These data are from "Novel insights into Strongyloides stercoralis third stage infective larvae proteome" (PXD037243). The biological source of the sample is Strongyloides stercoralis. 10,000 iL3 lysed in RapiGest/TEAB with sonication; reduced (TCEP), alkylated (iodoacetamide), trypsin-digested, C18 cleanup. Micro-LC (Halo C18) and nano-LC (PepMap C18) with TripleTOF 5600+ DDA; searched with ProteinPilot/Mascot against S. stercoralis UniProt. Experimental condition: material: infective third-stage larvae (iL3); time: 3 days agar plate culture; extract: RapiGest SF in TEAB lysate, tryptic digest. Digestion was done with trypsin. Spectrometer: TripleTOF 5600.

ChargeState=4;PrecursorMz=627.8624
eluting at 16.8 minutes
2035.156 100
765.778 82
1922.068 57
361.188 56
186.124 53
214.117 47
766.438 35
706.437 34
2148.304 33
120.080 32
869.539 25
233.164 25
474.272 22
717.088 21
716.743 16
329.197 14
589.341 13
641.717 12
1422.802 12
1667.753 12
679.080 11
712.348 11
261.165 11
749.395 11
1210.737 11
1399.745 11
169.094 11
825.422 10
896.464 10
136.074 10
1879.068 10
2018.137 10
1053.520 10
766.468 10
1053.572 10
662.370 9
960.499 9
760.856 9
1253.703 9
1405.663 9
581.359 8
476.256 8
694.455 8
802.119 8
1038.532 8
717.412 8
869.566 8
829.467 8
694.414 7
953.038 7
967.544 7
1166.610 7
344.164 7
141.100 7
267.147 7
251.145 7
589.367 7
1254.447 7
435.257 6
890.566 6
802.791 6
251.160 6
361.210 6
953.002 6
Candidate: NVFIIGATNRPDIIDSAILRPGR
Probability: 0.90
Competing matches: none
Modified residues: none
Monoisotopic mass: 2507.3972 Da
Backbone bonds with an ion: 8 of 22
Measured neutral mass: 2507.420 Da
Order not fixed by the main ion series: N1-V2, G6-R10, P11-D12, I13-D15, S16-R20, P21-R23
Marked peaks: 120.080 imm. F, 186.124 a2, 214.117 b2, 329.197 y3, 344.164 b3-NH3, 361.188 b3, 474.272 b4, 581.359 y5-NH3, 716.743 y20³⁺, 765.778 y21³⁺, 869.539 y8, 953.038 y18-NH3²⁺, 967.544 y9-NH3, 1210.737 y11, 1422.802 y13, 1922.068 y18, 2018.137 y19-NH3, 2035.156 y19